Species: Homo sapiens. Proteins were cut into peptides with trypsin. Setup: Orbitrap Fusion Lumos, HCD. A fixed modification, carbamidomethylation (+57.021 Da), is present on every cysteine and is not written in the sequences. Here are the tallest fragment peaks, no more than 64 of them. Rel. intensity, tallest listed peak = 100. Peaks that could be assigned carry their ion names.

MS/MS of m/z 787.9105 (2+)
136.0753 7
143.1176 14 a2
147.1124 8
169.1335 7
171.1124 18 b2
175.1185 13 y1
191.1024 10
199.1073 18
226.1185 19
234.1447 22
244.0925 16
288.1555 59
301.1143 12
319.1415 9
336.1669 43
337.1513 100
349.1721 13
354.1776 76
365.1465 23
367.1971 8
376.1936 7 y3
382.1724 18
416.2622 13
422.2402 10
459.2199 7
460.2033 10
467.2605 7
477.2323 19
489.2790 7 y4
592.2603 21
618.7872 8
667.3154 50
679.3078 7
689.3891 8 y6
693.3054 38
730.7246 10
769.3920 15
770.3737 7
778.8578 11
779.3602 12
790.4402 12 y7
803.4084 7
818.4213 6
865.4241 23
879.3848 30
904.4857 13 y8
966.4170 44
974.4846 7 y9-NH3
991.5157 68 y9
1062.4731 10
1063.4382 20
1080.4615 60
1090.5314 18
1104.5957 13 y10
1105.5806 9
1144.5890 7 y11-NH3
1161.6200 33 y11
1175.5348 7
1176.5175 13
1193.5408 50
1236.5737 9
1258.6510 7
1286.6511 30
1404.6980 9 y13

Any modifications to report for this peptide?
No, none to report.

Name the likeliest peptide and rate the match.
AVDQGISNTSLLNSR 99%

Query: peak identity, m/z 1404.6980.
The peak at m/z 1404.6980 belongs to y13, i.e. the last 13 residues (DQGISNTSLLNSR), charge 1+.

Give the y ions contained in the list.
y1, y3, y4, y6, y7, y8, y9, y10, y11 and y13.